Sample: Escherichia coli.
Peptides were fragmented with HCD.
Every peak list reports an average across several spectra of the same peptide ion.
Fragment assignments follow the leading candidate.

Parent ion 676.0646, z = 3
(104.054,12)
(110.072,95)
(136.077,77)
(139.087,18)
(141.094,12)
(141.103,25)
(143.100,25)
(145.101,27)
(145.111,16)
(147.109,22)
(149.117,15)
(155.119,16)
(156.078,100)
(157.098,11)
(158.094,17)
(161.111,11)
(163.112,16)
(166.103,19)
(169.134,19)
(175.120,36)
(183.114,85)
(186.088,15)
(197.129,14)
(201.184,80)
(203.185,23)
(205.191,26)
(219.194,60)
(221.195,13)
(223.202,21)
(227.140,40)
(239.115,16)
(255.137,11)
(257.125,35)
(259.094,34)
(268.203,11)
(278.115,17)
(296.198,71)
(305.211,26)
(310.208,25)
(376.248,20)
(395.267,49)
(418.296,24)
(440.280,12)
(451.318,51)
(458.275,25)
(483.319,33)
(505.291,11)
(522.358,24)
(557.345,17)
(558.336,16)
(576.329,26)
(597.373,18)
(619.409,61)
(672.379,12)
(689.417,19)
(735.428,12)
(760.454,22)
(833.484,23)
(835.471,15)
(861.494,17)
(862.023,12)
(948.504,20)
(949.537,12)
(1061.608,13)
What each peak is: 175.120 y(1) +R; 458.275 y(4) +PVS; 557.345 y(5) +V; 418.296 b(1) +(itraq8)-L; 483.319 b(3)++ +K(itraq8)D; 597.373 b(5)++ +LD; 735.428 b(7)++ +FE; 158.094 y(1)-NH3; 305.211 cleaved tag
Ranked matches:
1. (itraq8)-LK(itraq8)DLDFEVPVSR (confidence 0.90)
Elemental formula: C78[13C]14H152N22[15N]2O26 | Calculated monoisotopic mass: 2025.1720 Da | Matched intensity: 12% | Backbone bonds with an ion: 6 of 11 | Order not fixed by the main ion series: K2-D3, L4-D5, F6-E7, P9-S11